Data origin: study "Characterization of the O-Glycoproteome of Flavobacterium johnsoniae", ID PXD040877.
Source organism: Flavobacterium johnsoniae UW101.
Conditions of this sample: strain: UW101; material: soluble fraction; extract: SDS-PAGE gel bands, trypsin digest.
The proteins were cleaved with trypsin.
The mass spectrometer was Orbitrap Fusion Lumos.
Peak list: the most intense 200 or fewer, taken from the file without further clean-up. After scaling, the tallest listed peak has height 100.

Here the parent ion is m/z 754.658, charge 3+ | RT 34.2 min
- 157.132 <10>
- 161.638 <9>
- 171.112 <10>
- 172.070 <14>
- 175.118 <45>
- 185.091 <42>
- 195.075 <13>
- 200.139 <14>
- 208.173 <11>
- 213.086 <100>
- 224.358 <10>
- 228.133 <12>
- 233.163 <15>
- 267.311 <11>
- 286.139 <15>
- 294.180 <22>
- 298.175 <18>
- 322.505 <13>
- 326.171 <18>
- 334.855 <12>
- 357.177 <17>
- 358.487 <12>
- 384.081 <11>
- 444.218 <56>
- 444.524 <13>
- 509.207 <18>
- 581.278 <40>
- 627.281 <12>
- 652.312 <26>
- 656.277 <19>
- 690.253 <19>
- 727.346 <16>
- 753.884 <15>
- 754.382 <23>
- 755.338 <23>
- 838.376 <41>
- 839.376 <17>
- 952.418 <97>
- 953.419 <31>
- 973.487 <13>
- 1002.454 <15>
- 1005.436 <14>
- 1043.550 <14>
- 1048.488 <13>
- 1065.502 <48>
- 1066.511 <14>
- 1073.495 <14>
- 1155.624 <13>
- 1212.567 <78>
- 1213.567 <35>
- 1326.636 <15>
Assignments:
| m/z | ion |
|---|---|
| 175.118 | y1 |
| 444.218 | y4 |
| 581.278 | y5 |
| 652.312 | y6 |
| 838.376 | y8 |
| 952.418 | y9 |
| 1065.502 | y10 |
| 1212.567 | y11 |
| 213.086 | b2 |
| 326.171 | b3 |
| 690.253 | b6 |
| 195.075 | b2-H2O |
| 185.091 | a2 |
| 298.175 | a3 |
| 171.112 | internal GI |
| 172.070 | internal NG |
| 200.139 | internal IN-CO |
| 228.133 | internal IN |
| 839.376 | y8 M+1 |
| 953.419 | y9 M+1 |
| 1066.511 | y10 M+1 |
| 1213.567 | y11 M+1 |
Shortlist: {"[Delta:H(2)C(2)]-EGIC[Carbamidomethyl]GM[Oxidation]C[Carbamidomethyl]SLFINGEAHGPDR": "90%"}
Monoisotopic mass: 2260.9664 Da
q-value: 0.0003
Protein: Succinate dehydrogenase/fumarate reductase iron-sulfur subunit (Fjoh_0675, A5FM51)
Location: 60-79
Species: Flavobacterium johnsoniae
Observed mass: 2260.952 Da
Order taken from the database: E1-G2, C4-M6, C7-L9, G13-E14, G17-D19